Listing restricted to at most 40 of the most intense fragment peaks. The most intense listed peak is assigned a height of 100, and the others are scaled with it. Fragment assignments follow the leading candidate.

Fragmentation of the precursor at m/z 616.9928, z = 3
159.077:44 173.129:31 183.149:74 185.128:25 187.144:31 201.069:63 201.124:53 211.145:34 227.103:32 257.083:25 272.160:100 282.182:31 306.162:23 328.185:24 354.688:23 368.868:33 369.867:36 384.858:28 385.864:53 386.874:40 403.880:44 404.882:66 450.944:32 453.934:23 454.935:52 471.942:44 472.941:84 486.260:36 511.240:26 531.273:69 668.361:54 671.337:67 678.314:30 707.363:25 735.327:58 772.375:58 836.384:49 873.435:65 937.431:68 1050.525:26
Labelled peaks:
  185.128 y1 +R[+10.0083]
  531.273 y5
  678.314 y6 +M[+15.9949]
  735.327 y7 +G
  836.384 y8 +T
  937.431 y9 +T
  1050.525 y10 +L
  159.077 b2 +TG
  272.160 b3 +I
  486.260 b5 +VD
  671.337 y7-CH4SO
  873.435 y9-CH4SO
  668.361 b7-H2O
  328.185 int IVD
Call: TGIVDISILTTGM[+15.9949]SATSR[+10.0083] [secure, 99%]
PTMs: oxidation on M13 and a heavy SILAC label on R18 | Elemental formula: C70[13C]6H135N17[15N]4O29S | Precursor mass error: +1.5 ppm | Explained intensity: 40% | Backbone bonds with an ion: 10 of 17 | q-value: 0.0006 | Precursor neutral mass: 1847.957 Da | Residues whose order the peaks leave open: T1-G2, V4-D5, I6-I8, S14-S17

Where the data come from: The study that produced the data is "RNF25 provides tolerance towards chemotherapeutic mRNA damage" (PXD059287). organism=Homo sapiens. The sample: strain: HAP1; material: cells; dose: 5 µM; time: 4 hours; extract: diGly (ubiquitin remnant) peptide enrichment. Proteins were cut into peptides with trypsin. Precursors were fragmented using HCD; instrument: Q Exactive Plus.